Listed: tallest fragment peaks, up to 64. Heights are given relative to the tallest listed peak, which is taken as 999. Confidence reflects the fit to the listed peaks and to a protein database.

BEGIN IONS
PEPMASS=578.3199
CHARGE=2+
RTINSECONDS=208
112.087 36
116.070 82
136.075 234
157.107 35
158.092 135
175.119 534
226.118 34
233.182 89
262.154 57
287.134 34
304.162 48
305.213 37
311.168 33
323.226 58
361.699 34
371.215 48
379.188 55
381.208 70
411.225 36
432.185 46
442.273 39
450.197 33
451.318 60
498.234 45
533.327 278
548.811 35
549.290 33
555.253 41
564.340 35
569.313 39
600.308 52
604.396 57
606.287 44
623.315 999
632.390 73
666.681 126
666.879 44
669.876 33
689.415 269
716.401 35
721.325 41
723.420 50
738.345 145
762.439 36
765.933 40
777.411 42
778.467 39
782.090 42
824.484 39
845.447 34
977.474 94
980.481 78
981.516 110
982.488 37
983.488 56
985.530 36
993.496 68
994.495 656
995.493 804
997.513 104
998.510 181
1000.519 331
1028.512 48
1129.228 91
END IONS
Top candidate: [TMTpro]-IDVGYER [firm, 99%]
Matched intensity: 43%
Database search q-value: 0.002
Termini: one end was not made by the enzyme
Assignments: 112.09 = imm R-NH3; 136.08 = imm Y; 157.11 = y1-H2O; 158.09 = y1-NH3; 175.12 = y1; 287.13 = y2-NH3; 304.16 = y2; 305.21 = intact tag; 450.20 = y3-NH3; 533.33 = b2; 569.31 = precursor-H2O++; 604.40 = a3; 606.29 = y5-NH3; 623.32 = y5; 632.39 = b3; 689.42 = b4; 738.35 = y6; 981.52 = b6

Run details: Taxonomy: Homo sapiens. Sample conditions: run type: fraction series; material: spinal cord tissue; extract: high-pH reversed-phase peptide fraction; fraction: 57. The proteins underwent trypsin digestion. Acquisition: HCD on Orbitrap Astral.